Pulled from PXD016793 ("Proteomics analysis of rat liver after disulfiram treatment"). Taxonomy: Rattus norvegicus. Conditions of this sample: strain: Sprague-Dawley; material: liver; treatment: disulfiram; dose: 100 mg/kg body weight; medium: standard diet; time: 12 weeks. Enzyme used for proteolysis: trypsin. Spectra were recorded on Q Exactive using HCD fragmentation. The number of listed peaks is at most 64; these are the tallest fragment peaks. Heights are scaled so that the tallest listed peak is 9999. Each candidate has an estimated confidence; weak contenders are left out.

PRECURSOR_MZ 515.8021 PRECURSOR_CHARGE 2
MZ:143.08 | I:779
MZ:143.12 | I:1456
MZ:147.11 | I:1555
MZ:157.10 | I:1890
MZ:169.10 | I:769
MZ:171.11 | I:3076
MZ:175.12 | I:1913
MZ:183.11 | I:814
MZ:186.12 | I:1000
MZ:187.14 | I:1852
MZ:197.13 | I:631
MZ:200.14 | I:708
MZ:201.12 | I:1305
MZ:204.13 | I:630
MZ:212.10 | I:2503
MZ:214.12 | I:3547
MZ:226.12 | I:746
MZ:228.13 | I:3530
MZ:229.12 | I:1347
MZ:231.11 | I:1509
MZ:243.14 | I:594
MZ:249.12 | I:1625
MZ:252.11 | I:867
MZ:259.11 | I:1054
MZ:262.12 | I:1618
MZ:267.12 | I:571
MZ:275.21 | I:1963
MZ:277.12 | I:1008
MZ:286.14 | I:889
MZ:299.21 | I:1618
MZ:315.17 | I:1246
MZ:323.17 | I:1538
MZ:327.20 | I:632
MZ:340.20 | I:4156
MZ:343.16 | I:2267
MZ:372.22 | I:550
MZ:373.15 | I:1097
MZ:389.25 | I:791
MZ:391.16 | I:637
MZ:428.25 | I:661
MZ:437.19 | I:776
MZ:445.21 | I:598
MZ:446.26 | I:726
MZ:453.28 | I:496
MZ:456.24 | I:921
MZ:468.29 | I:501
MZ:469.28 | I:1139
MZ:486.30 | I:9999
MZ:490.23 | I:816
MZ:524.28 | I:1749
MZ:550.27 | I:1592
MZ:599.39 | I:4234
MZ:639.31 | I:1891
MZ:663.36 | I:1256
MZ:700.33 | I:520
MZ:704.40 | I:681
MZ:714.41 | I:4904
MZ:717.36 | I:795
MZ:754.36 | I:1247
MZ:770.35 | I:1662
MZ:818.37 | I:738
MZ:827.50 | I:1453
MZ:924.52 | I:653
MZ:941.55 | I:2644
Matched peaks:
y(1) +K	147.11
y(6)	704.40
b(2) +AA	143.08
b(3) +A	214.12
b(4) +L	327.20
b(5) +E	456.24
y(9)-H2O	941.55
a(3)	186.12
a(4)	299.21
a(5)	428.25
Assignment: AAALEIAMIK
Chance of being right: 90%
Next best: none close
Mods: none
Molecular formula: C46H83N11O13S
Monoisotopic mass: 1029.5893 Da
Precursor error: +0.4 ppm
Share of listed intensity explained: 14%
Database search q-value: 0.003
Order taken from the database: I6-I9
Likely co-fragmented peptide: LGGVEFNIDLPNKK (3+, m/z 515.29): b(2) 171.11, b(3) 228.13, y(2) 275.21, y(3) 389.25, y(4) 486.30, y(5) 599.39, y(6) 714.41, b(7) 717.36, y(7) 827.50